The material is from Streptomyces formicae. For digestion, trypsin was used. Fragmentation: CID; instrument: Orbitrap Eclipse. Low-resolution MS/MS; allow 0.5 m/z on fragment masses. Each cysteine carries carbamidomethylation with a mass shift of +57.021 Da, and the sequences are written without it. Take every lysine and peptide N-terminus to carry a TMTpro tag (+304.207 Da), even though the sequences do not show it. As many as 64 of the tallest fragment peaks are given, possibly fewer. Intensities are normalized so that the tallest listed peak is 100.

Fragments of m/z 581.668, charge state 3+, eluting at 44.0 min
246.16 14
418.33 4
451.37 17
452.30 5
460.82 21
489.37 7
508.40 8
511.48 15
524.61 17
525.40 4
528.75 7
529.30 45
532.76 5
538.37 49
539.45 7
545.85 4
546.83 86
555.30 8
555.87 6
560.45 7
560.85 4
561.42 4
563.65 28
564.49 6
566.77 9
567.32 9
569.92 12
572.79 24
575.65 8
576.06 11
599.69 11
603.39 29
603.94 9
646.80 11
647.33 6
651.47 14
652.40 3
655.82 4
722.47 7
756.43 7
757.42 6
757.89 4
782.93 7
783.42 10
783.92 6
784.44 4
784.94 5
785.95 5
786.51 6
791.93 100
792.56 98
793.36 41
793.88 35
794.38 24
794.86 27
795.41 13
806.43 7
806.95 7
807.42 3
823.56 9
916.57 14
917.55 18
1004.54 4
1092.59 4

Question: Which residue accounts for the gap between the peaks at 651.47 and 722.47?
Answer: Gap 71.00: alanine (A), residue mass 71.04.

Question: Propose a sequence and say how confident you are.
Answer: RENSETALSK (confident, 99%)

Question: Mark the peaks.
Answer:
- y(1), 451.37
- y(1) iso1, 452.30
- b(5)²⁺, 460.82
- b(6)²⁺ or y(7)-H2O²⁺, 511.48
- y(2), 538.37
- y(2) iso1, 539.45
- b(7)²⁺, 546.83
- parent-H2O³⁺, 576.06
- b(8)²⁺, 603.39
- b(9)²⁺, 646.80
- y(3), 651.47
- y(3) iso1, 652.40
- y(4), 722.47
- y(5), 823.56
- b(6)-NH3, 1004.54
- b(7), 1092.59